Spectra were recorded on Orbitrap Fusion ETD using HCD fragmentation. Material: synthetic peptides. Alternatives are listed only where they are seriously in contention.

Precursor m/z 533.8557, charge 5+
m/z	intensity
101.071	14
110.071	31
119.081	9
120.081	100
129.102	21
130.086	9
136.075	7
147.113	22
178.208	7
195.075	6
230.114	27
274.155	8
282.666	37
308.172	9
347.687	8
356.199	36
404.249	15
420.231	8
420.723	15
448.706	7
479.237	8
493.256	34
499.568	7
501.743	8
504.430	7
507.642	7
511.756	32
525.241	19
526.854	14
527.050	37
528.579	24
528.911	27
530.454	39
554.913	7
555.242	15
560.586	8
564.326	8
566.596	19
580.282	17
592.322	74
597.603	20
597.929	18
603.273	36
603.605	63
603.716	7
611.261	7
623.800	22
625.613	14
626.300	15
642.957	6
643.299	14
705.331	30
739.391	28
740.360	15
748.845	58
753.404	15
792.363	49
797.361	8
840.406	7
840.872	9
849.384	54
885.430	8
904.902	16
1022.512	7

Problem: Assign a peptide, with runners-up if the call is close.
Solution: IGHGQVFTQNSSYSHHENTHTGVK - 99%

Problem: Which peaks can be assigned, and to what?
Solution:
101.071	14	immonium Q
110.071	31	immonium H
119.081	9	none
120.081	100	immonium F
129.102	21	y1-H2O
130.086	9	y1-NH3
136.075	7	immonium Y
147.113	22	y1
178.208	7	none
195.075	6	none
230.114	27	int TQ
274.155	8	none
282.666	37	none
308.172	9	b3
347.687	8	none
356.199	36	none
404.249	15	y4
420.231	8	none
420.723	15	b8++
448.706	7	none
479.237	8	none
493.256	34	b5
499.568	7	y13+++
501.743	8	none
504.430	7	none
507.642	7	none
511.756	32	y9++
525.241	19	none
526.854	14	none
527.050	37	none
528.579	24	y14+++
528.911	27	y14+++ iso1
530.454	39	precursor-NH3^5
554.913	7	none
555.242	15	none
560.586	8	none
564.326	8	a6
566.596	19	y15+++
580.282	17	y10++
592.322	74	b6
597.603	20	none
597.929	18	none
603.273	36	none
603.605	63	none
603.716	7	none
611.261	7	none
623.800	22	y11++
625.613	14	none
626.300	15	none
642.957	6	y17+++
643.299	14	y17+++ iso1
705.331	30	y12++
739.391	28	b7
740.360	15	none
748.845	58	y13++
753.404	15	none
792.363	49	y14++
797.361	8	none
840.406	7	none
840.872	9	y15-NH3++
849.384	54	y15++
885.430	8	y8
904.902	16	y16-NH3++
1022.512	7	y9

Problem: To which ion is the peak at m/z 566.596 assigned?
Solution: For m/z 566.596, the assignment is y15+++: the last 15 residues (NSSYSHHENTHTGVK), charge 3+.

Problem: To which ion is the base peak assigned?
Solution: m/z 120.081 is due to immonium F, that is, the immonium ion of phenylalanine.